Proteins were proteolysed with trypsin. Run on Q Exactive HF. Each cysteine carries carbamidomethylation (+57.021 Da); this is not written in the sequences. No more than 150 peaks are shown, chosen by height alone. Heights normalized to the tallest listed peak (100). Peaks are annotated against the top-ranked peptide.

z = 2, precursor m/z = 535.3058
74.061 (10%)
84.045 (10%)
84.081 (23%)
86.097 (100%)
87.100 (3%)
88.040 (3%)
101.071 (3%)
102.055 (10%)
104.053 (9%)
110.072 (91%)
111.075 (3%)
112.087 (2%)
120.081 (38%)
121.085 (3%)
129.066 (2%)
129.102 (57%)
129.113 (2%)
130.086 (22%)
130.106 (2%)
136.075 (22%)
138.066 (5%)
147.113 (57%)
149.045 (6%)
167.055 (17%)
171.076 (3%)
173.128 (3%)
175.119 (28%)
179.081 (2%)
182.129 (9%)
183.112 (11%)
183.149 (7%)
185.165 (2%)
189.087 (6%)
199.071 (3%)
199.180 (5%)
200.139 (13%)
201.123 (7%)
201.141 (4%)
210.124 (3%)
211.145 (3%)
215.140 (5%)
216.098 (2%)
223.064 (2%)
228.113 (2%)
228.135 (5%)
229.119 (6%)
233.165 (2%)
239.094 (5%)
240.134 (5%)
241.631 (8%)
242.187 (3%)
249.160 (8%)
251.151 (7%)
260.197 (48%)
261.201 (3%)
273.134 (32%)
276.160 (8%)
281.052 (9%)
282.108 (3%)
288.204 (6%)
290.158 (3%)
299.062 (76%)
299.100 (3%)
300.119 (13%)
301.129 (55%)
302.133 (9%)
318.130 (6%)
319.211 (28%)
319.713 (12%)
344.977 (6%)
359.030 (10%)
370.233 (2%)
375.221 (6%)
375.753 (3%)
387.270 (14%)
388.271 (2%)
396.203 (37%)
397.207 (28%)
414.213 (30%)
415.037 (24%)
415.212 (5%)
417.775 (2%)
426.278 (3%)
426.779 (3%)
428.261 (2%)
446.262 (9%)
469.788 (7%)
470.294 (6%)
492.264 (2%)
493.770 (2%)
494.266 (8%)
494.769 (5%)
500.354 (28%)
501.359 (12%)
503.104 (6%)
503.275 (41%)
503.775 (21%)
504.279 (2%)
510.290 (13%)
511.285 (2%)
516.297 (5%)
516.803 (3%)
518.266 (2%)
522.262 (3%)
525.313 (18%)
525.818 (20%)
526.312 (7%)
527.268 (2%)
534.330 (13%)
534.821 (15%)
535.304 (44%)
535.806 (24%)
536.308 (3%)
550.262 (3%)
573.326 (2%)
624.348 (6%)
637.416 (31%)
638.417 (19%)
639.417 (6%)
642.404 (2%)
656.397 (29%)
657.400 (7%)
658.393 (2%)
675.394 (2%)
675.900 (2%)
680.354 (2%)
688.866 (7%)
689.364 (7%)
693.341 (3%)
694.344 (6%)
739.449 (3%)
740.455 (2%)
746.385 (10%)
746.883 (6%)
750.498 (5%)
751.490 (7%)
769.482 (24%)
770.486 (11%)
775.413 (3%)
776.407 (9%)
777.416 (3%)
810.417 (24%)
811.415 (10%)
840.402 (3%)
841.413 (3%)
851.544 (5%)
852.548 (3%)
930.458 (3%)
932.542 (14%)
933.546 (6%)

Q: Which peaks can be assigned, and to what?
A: y1+ +K at 147.113, y2+ +I at 260.197, y3+ +D at 375.221, y4+ +A at 446.262, y6+ +PI at 656.397, y7+ +L at 769.482, y8+ +Y at 932.542, b2+ +HY at 301.129, b3+ +L at 414.213, b5+ +PI at 624.348, b7+ +AD at 810.417, y1-H2O+ at 129.102, y1-NH3+ at 130.086, y2-H2O+ at 242.187, b3-H2O+ at 396.203, a2+ at 273.134, p++ at 535.304, LP-CO internal at 183.149, DI-CO internal at 201.123, LP internal at 211.145, DI internal at 229.119, PIAD internal at 397.207, PIADI internal at 510.290, Imm-K-NH3 at 84.081, Imm-L/I at 86.097, Imm-D at 88.040, Imm-H at 110.072, Imm-Y at 136.075, Imm-L/I iso1 at 87.100, Imm-H iso1 at 111.075, y1-H2O+ iso1 at 130.106, y2+ iso1 at 261.201, b2+ iso1 at 302.133, p++ iso1 at 535.806, p++ iso2 at 536.308, y6+ iso1 at 657.400, y7+ iso1 at 770.486, b7+ iso1 at 811.415, y8+ iso1 at 933.546

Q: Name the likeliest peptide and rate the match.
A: HYLPIADIK
How sure: 99%